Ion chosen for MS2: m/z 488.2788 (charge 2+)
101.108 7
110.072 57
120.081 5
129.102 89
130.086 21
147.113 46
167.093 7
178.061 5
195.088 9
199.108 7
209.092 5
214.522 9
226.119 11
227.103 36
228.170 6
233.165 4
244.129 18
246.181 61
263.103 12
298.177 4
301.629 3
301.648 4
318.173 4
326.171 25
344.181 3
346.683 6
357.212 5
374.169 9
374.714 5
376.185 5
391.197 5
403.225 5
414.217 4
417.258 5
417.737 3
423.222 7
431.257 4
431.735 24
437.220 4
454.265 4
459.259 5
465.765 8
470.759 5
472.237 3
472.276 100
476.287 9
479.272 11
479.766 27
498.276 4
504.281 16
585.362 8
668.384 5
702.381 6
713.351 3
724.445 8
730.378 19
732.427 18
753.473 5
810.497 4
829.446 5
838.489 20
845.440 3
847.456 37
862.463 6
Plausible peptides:
#1 KDFIPEVK | 99%
Theoretical neutral mass: 974.5437 Da; Mass error: -0.7 ppm; Explained intensity: 70%; Bond coverage: 6 of 7; Protein match: Prothrombin (f2.S, Q6DFJ5); Position in protein: 242-249; Observed mass: 974.543 Da; Order not shown by the fragments: P5-E6
Peaks accounted for: y4 (472.276) | y1-H2O (129.102) | y2 (246.181) | y1 (147.113) | y7 (847.456) | b2-NH3 (227.103) | precursor-NH3^2 (479.766) | internal-PEV (326.171) | y1-NH3 (130.086) | b6 (730.378) | b2 (244.129) | y6 (732.427) | b4 (504.281) | internal-DF (263.103) | b2-H2O (226.119) | precursor-H2O^2 (479.272) | b3-NH3 (374.169) | a4 (476.287) | y5 (585.362) | a1 (101.108) | a6 (702.381) | y2-H2O (228.170) | b3 (391.197) | internal-DFI (376.185) | b7 (829.446) | y3-H2O (357.212) | Imm-F (120.081) | y4-H2O (454.265) | b6-NH3 (713.351)

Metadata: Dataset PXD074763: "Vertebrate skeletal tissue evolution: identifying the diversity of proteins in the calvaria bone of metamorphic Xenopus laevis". The sample was obtained from Xenopus laevis. Stage NF60 calvaria cleaned with collagenase/trypsin and dried, chondroitinase-treated, then extracted sequentially with 4 M guanidine (E1) and 0.5 M EDTA (E2). SP3 cleanup and trypsin digestion, reversed-phase nanoLC on UltiMate 3000 with Q Exactive HF-X, HCD. Sample conditions: material: calvaria bone (frontoparietal); time: stage NF60 (metamorphic tadpole). Cleavage enzyme: trypsin. Instrument: Q Exactive HF-X; fragmentation: HCD.